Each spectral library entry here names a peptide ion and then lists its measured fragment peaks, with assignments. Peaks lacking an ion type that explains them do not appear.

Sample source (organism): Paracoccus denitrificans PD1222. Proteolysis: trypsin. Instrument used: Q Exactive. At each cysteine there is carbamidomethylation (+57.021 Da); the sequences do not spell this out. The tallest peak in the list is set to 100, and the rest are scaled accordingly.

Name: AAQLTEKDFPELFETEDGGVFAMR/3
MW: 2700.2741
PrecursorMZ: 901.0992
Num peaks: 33
200.103 21 internal-AQ
203.103 8 internal-TE-CO
213.088 11 internal-TE-H2O
227.103 42 internal-PE
231.098 12 internal-TE
233.164 8 internal-LF-CO
261.160 10 internal-LF
271.141 52 b(3)
306.160 22 y(2)
340.188 28 internal-PEL
360.156 10 internal-DFP
377.197 31 y(3)
384.225 13 b(4)
487.254 9 internal-FPEL
524.266 57 y(4)
596.304 12 b(6)-H2O
615.804 19 b(11)^2
623.333 14 y(5)
672.350 12 b(12)^2
680.358 27 y(6)
737.377 100 y(7)
852.405 100 y(8)
857.441 24 b(8)
976.509 8 a(9)
981.446 60 y(9)
1004.506 63 b(9)
1064.487 9 y(10)-H2O
1082.495 100 y(10)
1193.526 22 y(11)-H2O
1211.536 57 y(11)
1230.604 50 b(11)
1343.685 31 b(12)
1358.609 40 y(12)
Match confidence: near certain